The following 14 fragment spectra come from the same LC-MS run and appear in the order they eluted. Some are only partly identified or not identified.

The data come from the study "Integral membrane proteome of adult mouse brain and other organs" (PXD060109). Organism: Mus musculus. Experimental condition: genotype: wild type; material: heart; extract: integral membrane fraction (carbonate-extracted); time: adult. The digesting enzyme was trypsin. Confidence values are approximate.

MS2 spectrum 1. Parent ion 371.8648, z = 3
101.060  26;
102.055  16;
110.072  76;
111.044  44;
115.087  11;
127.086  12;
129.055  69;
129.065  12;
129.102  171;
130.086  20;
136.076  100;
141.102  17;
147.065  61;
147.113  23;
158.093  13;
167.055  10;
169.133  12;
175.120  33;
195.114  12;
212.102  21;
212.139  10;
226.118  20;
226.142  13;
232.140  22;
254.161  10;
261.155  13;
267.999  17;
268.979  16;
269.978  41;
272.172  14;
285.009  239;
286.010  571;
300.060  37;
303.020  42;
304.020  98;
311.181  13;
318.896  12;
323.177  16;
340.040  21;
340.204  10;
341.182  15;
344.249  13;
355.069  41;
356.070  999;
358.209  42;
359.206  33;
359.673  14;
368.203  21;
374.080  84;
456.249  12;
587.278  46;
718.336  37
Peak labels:
y1 147.11
y2 261.16
y3 358.21
b2 323.18
y1-H2O 129.10
y1-NH3 130.09
y3-NH3 341.18
immonium H 110.07
immonium Y 136.08
Best hit: KH[+57.0215]GVYNPNK
Match confidence: doubtful
Alternative assignments: K[+57.0215]HGVYNPNK (doubtful)

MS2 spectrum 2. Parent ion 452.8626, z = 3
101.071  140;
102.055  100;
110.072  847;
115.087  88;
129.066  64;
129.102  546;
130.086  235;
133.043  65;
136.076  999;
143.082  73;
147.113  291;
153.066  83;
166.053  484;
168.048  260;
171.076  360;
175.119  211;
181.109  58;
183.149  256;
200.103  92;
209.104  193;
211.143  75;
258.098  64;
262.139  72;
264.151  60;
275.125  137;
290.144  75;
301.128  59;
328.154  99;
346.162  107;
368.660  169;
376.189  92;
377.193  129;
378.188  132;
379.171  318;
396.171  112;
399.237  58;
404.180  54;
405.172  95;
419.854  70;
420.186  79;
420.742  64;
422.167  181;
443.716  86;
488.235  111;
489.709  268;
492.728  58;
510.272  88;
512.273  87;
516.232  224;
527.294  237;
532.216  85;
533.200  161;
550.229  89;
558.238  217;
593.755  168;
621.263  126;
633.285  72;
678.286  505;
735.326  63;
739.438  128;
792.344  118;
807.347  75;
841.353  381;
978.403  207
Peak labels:
y1 147.11
y2 262.14
y3 422.17
y4 550.23
y5 621.26
y6 678.29
y7 841.35
y8 978.40
y8²⁺ 489.71
y9²⁺ 558.24
y10²⁺ 593.76
y10³⁺ 396.17
y11³⁺ 419.85
b2 171.08
b4 379.17
b5 516.23
b7²⁺ 368.66
b8 807.35
b8²⁺ 404.18
y1-H2O 129.10
y1-NH3 130.09
y4-H2O 532.22
y4-NH3 533.20
b2-H2O 153.07
a2 143.08
a5 488.24
int. GA 129.07
int. AH-CO 181.11
int. AQ 200.10
int. AH 209.10
int. HH 275.13
int. HY 301.13
int. AHH 346.16
int. YGAQ 420.19
immonium Q 101.07
immonium H 110.07
immonium C(cam) 133.04
immonium Y 136.08
Best hit: [+27.9949]-AAAHHYGAQC[+57.0215]DK
Match confidence: fairly confident
Alternative assignments: none

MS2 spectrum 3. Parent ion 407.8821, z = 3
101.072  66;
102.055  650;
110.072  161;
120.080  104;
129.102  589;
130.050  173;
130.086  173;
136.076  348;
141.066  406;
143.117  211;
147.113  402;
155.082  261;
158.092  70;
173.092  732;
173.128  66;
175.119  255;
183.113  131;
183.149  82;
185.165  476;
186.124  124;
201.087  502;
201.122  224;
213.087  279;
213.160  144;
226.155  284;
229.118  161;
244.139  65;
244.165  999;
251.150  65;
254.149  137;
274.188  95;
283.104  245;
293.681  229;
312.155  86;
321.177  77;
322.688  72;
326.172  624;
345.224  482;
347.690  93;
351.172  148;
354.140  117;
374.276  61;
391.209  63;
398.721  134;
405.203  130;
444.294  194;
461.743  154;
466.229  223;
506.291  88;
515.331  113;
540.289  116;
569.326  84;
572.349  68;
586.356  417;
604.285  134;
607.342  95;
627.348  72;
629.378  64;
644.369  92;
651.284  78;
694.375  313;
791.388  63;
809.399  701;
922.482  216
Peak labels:
y1 147.11
y3 321.18
y4 506.29
y5 607.34
y6 694.38
y6²⁺ 347.69
y7 809.40
y7²⁺ 405.20
y8 922.48
y8²⁺ 461.74
b2 201.09
y1-H2O 129.10
y1-NH3 130.09
y7-H2O 791.39
a2 173.09
immonium E 102.06
Best hit: AEVLDSTK[+57.0215]SSK
Match confidence: fairly confident
Alternative assignments: none

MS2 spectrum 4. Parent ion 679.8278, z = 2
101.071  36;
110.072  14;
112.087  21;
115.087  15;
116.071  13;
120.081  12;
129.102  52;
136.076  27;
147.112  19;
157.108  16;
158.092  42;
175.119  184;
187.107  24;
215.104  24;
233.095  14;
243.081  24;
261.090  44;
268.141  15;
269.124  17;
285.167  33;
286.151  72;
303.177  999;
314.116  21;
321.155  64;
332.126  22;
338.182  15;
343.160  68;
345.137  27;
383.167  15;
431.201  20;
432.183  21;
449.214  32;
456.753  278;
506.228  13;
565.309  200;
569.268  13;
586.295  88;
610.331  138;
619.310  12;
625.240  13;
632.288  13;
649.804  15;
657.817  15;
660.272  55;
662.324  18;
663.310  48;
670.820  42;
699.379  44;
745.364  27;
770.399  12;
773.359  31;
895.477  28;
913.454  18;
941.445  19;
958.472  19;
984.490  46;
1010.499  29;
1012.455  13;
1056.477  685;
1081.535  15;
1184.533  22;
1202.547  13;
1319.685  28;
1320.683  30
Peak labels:
y1 175.12
y2 303.18
y5 586.30
y6 699.38
y8²⁺ 456.75
b2 261.09
b3 332.13
b6 660.27
b7 773.36
b9 941.45
b10 1056.48
b11 1184.53
y1-H2O 157.11
y1-NH3 158.09
y2-H2O 285.17
y2-NH3 286.15
y5-NH3 569.27
y8-NH3 895.48
y9-NH3 1010.50
y10-NH3 1081.54
b2-H2O 243.08
b3-H2O 314.12
a2 233.10
a7 745.36
a9 913.45
parent-H2O²⁺ 670.82
int. TADG 345.14
immonium Q 101.07
immonium R-NH3 112.09
Best hit: [+27.9949]-MTADGRLPADQR
Match confidence: tentative
Alternative assignments: MT[+27.9949]ADGRLPADQR (doubtful)

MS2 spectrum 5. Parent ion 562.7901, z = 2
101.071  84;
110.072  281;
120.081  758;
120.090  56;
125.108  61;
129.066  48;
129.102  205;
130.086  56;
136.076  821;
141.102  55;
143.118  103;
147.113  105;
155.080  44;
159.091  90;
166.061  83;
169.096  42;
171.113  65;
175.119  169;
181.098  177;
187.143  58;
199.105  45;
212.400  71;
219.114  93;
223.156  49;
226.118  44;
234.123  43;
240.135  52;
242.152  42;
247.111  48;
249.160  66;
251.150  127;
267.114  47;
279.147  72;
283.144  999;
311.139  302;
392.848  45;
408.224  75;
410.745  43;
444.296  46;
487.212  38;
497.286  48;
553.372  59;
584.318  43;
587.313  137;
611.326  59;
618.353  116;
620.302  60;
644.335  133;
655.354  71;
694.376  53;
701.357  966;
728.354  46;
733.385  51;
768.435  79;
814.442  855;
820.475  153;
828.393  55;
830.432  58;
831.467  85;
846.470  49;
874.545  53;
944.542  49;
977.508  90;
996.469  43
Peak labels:
y1 175.12
y5 587.31
y6 644.34
y7 701.36
y8 814.44
y9 977.51
b2 311.14
a2 283.14
int. LG-CO 143.12
int. GP 155.08
int. LG 171.11
immonium F 120.08
immonium Y 136.08
Best hit: FYLGGPTS[+27.9949]VR
Match confidence: tentative
Alternative assignments: FYLGGPT[+27.9949]SVR (doubtful)

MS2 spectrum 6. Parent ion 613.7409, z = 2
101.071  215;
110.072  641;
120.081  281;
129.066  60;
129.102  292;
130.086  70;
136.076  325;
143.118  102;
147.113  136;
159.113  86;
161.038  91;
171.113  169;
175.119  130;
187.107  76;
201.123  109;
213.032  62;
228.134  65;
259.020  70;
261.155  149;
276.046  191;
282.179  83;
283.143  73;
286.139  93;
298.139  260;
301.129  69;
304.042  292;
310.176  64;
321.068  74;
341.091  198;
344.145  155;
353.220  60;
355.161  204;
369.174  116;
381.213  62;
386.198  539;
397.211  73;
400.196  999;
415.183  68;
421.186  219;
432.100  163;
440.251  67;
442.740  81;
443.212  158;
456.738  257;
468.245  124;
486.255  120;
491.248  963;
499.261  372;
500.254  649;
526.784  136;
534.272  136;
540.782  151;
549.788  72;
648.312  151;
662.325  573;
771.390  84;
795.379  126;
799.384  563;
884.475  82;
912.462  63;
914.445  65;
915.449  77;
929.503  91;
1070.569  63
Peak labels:
y1 147.11
y2 261.16
y3 421.19
y4 534.27
y5 648.31
y6 795.38
b2 321.07
b3 432.10
y1-H2O 129.10
y1-NH3 130.09
immonium F 120.08
Best hit: C[+57.0215]C[+57.0215]Q[-17.0265]FNLC[+57.0215]NK
Match confidence: tentative
Alternative assignments: none

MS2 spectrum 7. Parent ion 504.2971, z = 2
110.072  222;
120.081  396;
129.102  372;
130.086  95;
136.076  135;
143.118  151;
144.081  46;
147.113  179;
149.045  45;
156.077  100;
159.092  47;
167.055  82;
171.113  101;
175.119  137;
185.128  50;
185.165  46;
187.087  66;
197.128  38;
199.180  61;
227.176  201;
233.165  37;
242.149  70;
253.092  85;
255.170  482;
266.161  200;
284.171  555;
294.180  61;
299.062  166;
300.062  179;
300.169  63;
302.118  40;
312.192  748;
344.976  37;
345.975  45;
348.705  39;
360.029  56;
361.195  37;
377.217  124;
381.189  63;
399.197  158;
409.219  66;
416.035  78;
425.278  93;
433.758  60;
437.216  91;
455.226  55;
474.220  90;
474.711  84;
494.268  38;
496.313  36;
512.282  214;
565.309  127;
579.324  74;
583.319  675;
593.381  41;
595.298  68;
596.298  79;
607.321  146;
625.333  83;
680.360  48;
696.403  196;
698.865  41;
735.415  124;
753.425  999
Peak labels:
y1 147.11
y2 284.17
y3 399.20
y4 512.28
y5 583.32
y6 696.40
y6²⁺ 348.71
y7 753.43
y7²⁺ 377.22
y8²⁺ 433.76
b2 255.17
b3 312.19
b4 425.28
b5 496.31
y1-H2O 129.10
y1-NH3 130.09
y2-H2O 266.16
y3-H2O 381.19
y4-H2O 494.27
y5-H2O 565.31
y7-H2O 735.42
b3-H2O 294.18
a2 227.18
int. IG-CO 143.12
int. IG 171.11
int. LA 185.13
int. GLA 242.15
int. DH 253.09
int. ALDH 437.22
immonium H 110.07
Best hit: [+27.9949]-LIGLALDHK
Match confidence: fairly confident
Alternative assignments: none

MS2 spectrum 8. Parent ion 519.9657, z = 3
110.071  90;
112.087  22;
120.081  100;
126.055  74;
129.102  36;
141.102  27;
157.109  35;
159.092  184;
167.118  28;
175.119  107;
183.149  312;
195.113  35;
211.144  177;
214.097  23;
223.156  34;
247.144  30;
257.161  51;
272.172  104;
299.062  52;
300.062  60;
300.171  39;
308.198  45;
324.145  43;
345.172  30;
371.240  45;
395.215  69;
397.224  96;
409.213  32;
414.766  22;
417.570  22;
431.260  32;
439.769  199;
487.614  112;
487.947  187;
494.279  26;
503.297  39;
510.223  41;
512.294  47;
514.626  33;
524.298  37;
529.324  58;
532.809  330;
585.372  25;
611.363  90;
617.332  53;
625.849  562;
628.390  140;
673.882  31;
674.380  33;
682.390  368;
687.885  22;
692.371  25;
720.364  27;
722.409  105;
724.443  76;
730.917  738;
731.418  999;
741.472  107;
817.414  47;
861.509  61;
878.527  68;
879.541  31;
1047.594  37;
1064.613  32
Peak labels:
y1 175.12
y2 272.17
y4 529.32
y5 628.39
y6 741.47
y6²⁺ 371.24
y7 878.53
y7²⁺ 439.77
y8 1064.61
y8²⁺ 532.81
y9²⁺ 625.85
y9³⁺ 417.57
y10²⁺ 682.39
y11²⁺ 730.92
y11³⁺ 487.61
b2 195.11
b3 308.20
b4 494.28
b6 817.41
b6²⁺ 409.21
y1-H2O 157.11
y4-NH3 512.29
y5-NH3 611.36
y6-NH3 724.44
y7-NH3 861.51
y7-NH3²⁺ 431.26
y8-NH3 1047.59
y8-NH3²⁺ 524.30
y9-NH3²⁺ 617.33
y10-NH3²⁺ 673.88
y11-NH3²⁺ 722.41
a2 167.12
int. PL-CO 183.15
int. PL 211.14
int. LW 300.17
int. WH 324.15
int. PLW 397.22
int. WWH 510.22
int. PLWWH 720.36
immonium H 110.07
immonium R-NH3 112.09
immonium W 159.09
y11³⁺ iso1 487.95
y10-NH3²⁺ iso1 674.38
y11²⁺ iso1 731.42
Best hit: PPLWWHIVTRPR
Match confidence: confident
Alternative assignments: none

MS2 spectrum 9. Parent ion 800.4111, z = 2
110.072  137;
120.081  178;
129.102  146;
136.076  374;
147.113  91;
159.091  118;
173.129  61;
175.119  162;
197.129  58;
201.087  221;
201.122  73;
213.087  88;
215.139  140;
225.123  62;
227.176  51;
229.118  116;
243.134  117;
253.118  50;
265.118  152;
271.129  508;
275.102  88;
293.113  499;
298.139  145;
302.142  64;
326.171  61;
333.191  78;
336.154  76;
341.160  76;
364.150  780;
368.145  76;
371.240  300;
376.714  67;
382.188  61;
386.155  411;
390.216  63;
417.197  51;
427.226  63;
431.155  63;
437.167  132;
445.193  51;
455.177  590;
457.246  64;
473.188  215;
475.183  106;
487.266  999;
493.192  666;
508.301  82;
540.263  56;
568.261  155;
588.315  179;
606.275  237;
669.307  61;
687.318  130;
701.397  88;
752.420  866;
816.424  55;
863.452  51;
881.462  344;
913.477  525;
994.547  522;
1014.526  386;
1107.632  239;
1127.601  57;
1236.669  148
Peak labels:
y1 175.12
y3 371.24
y4 508.30
y6 752.42
y6²⁺ 376.71
y7 881.46
y8 994.55
y9 1107.63
y10 1236.67
b2 293.11
b3 364.15
b4 493.19
b5 606.28
y7-H2O 863.45
b2-H2O 275.10
b4-H2O 475.18
a2 265.12
a3 336.15
int. PV 197.13
int. AE 201.09
int. EI-CO 215.14
int. EI-H2O 225.12
int. IL 227.18
int. EI 243.13
int. PFH 382.19
immonium H 110.07
immonium F 120.08
immonium Y 136.08
Best hit: [+27.9949]-TYAEILEPFHPVR
Match confidence: leaning
Alternative assignments: T[+27.9949]YAEILEPFHPVR (doubtful)

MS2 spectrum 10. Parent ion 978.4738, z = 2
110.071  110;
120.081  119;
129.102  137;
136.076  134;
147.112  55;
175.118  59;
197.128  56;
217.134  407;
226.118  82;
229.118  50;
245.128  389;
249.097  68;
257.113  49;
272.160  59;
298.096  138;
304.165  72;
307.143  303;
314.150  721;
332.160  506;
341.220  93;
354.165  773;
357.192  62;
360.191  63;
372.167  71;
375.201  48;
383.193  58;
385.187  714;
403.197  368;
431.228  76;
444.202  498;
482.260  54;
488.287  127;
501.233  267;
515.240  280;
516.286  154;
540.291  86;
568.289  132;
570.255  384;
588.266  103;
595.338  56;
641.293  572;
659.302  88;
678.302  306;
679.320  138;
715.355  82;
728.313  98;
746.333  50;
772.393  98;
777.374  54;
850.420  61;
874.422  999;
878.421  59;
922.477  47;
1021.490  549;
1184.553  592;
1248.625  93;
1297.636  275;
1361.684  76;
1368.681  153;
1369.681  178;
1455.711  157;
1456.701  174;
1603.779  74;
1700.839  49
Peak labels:
y1 147.11
y2 307.14
y3 444.20
y4 515.24
y5 678.30
y6 777.37
y7 874.42
y8 1021.49
y9 1184.55
y10 1297.64
y11 1368.68
y12 1455.71
y14²⁺ 850.42
b2 257.11
b3 354.17
b4 501.23
b5 588.27
b6 659.30
b7 772.39
y1-H2O 129.10
b5-H2O 570.26
b6-H2O 641.29
a2 229.12
int. PV 197.13
int. PF-CO 217.13
int. PF 245.13
int. SAI 272.16
int. HC[+57.0215] 298.10
int. PFS-H2O 314.15
int. PFS 332.16
int. PVY 360.19
int. YAH 372.17
int. PFSA 403.20
int. PVYA 431.23
int. PVYAH 568.29
int. PVYAHC[+57.0215] 728.31
immonium H 110.07
immonium F 120.08
immonium Y 136.08
y11 iso1 1369.68
Best hit: [+27.9949]-DIPFSAIYFPVYAHC[+57.0215]K
Match confidence: fairly confident
Alternative assignments: none

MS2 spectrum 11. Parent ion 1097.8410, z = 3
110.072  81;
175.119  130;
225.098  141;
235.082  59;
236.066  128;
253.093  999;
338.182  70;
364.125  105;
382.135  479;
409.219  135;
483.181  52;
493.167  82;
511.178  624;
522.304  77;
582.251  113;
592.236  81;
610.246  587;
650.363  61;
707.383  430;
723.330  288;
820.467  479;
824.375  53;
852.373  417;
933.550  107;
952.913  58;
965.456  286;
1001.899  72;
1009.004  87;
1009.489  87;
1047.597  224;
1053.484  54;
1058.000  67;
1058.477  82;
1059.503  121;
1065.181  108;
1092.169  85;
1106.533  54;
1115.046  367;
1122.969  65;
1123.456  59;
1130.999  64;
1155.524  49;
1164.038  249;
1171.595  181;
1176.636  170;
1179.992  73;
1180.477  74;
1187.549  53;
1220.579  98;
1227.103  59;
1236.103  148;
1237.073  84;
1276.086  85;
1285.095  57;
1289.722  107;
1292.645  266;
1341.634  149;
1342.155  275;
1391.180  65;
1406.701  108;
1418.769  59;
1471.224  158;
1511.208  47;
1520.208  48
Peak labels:
y1 175.12
y2 338.18
y3 409.22
y4 522.30
y5 650.36
y6 707.38
y7 820.47
y8 933.55
y9 1047.60
y10 1176.64
y11 1289.72
y12 1418.77
y17²⁺ 1058.00
y19²⁺ 1164.04
y20²⁺ 1220.58
y21²⁺ 1285.10
y22²⁺ 1341.63
y23²⁺ 1391.18
y25²⁺ 1520.21
y26³⁺ 1059.50
b2 253.09
b3 382.14
b4 511.18
b5 610.25
b6 723.33
b7 852.37
b8 965.46
b16²⁺ 1001.90
b18²⁺ 1122.97
b19²⁺ 1179.99
y17-H3PO4²⁺ 1009.00
y19-H3PO4²⁺ 1115.05
y19-NH3²⁺ 1155.52
y21-H3PO4²⁺ 1236.10
y21-H2O²⁺ 1276.09
y22-H3PO4²⁺ 1292.65
y24-H3PO4²⁺ 1406.70
y25-H3PO4²⁺ 1471.22
y25-H2O²⁺ 1511.21
b2-H2O 235.08
b3-H2O 364.13
b4-H2O 493.17
b5-H2O 592.24
b16-H3PO4²⁺ 952.91
b19-H3PO4²⁺ 1131.00
a2 225.10
a4 483.18
a5 582.25
a7 824.38
parent-H3PO4³⁺ 1065.18
parent-NH3³⁺ 1092.17
immonium H 110.07
Best hit: DHEEVLEIPDRDS[+79.9663]EEELENIIGQIAYR
Match confidence: fairly confident
Alternative assignments: none

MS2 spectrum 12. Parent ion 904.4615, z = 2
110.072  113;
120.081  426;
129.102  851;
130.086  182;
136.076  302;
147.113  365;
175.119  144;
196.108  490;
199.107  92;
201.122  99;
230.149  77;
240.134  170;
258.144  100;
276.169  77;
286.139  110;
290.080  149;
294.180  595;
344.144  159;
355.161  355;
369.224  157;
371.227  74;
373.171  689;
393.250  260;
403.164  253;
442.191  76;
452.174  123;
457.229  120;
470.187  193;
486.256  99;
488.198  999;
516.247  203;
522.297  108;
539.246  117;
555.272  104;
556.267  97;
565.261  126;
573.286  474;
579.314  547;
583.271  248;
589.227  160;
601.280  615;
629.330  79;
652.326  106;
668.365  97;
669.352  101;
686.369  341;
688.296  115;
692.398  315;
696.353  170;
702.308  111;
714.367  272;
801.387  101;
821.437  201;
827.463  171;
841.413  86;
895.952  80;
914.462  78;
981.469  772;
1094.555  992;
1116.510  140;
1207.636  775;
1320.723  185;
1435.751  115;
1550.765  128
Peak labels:
y1 147.11
y2 294.18
y3 393.25
y4 522.30
y5 579.31
y6 692.40
y7 821.44
y8 981.47
y9 1094.56
y10 1207.64
y11 1320.72
y12 1435.75
y13 1550.77
b2 258.14
b3 373.17
b4 488.20
b5 601.28
b6 714.37
b9 1116.51
y1-H2O 129.10
y1-NH3 130.09
y2-H2O 276.17
b2-H2O 240.13
b3-H2O 355.16
b4-H2O 470.19
b5-H2O 583.27
b6-H2O 696.35
a2 230.15
a5 573.29
a6 686.37
parent-NH3²⁺ 895.95
int. GEV 286.14
int. C[+57.0215]E 290.08
int. DDI 344.14
int. IC[+57.0215]E 403.16
int. DDII 457.23
int. IIC[+57.0215]E 516.25
immonium F 120.08
Best hit: [+27.9949]-TKDDIIIC[+57.0215]EIGEVFK
Match confidence: fairly confident
Alternative assignments: none

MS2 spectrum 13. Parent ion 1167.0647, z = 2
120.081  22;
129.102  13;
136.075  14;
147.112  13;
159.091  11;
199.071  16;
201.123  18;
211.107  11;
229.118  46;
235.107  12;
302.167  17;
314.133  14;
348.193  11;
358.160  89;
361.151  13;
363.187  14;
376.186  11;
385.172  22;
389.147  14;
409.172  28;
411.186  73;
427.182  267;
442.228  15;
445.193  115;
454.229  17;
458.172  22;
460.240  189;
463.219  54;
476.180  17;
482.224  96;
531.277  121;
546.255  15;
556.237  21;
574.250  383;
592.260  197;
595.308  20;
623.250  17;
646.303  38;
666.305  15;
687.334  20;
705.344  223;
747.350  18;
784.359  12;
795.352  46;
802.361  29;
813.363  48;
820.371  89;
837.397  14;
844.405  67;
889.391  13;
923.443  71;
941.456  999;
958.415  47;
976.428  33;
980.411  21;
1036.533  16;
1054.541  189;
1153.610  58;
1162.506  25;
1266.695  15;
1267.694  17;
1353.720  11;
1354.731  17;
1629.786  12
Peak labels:
y1 147.11
y3 363.19
y4 460.24
y5 531.28
y6 646.30
y7 747.35
y8 844.41
y9 941.46
y10 1054.54
y11 1153.61
y12 1266.70
y13 1353.72
b2 229.12
b3 358.16
b4 445.19
b5 592.26
b6 705.34
b7 820.37
b8 980.41
y1-H2O 129.10
y4-H2O 442.23
y9-H2O 923.44
y10-H2O 1036.53
b2-H2O 211.11
b4-H2O 427.18
b5-H2O 574.25
b6-H2O 687.33
b7-H2O 802.36
b10-H2O 1162.51
a2 201.12
int. SF 235.11
int. PTD 314.13
int. SFL 348.19
int. C[+57.0215]SL 361.15
int. FLD 376.19
int. PTDA 385.17
int. LDC[+57.0215] 389.15
int. PPTD 411.19
int. SFLD 463.22
int. LDC[+57.0215]S 476.18
int. PPTDA 482.22
immonium F 120.08
y12 iso1 1267.69
y13 iso1 1354.73
Best hit: [+27.9949]-SLESFLDC[+57.0215]SLVLPPTDAPSEK
Match confidence: fairly confident
Alternative assignments: none

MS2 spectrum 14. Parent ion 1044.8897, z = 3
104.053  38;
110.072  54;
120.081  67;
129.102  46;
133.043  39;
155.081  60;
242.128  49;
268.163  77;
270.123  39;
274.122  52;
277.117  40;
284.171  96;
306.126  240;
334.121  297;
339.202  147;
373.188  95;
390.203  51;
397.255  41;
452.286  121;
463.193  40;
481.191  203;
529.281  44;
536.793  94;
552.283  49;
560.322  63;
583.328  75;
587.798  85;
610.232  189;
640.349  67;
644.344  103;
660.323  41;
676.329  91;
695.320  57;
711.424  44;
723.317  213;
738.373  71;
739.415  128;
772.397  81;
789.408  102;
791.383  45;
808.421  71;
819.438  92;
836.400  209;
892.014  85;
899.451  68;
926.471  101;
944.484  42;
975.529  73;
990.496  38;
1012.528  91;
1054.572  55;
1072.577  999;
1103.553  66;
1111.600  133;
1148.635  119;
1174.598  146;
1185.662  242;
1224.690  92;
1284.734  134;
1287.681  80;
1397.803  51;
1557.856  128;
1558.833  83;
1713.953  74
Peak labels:
y2 284.17
y3 397.26
y4 560.32
y7 819.44
y9 975.53
y10 1072.58
y10²⁺ 536.79
y11 1185.66
y12 1284.73
y13 1397.80
y14 1557.86
y16 1713.95
y22²⁺ 1148.64
b2 334.12
b3 481.19
b4 610.23
b5 723.32
b6 836.40
b9 1103.55
b10 1174.60
b11 1287.68
y1-H2O 129.10
y10-H2O 1054.57
b2-CH4SO 270.12
b8-CH4SO 926.47
a2 306.13
a5 695.32
int. PG 155.08
int. C[+57.0215]L 274.12
int. FE 277.12
int. PGLA 339.20
int. VC[+57.0215]L 373.19
int. FEI 390.20
int. PGLAI 452.29
int. PGLAIM 583.33
immonium M 104.05
immonium H 110.07
immonium F 120.08
immonium C(cam) 133.04
Best hit: M[+15.9949]WFEILPGLAIMGVC[+57.0215]LVIPGVSTAYIHK isolated at M+1
Match confidence: fairly confident
Alternative assignments: MW[+15.9949]FEILPGLAIMGVC[+57.0215]LVIPGVSTAYIHK isolated at M+1 (doubtful)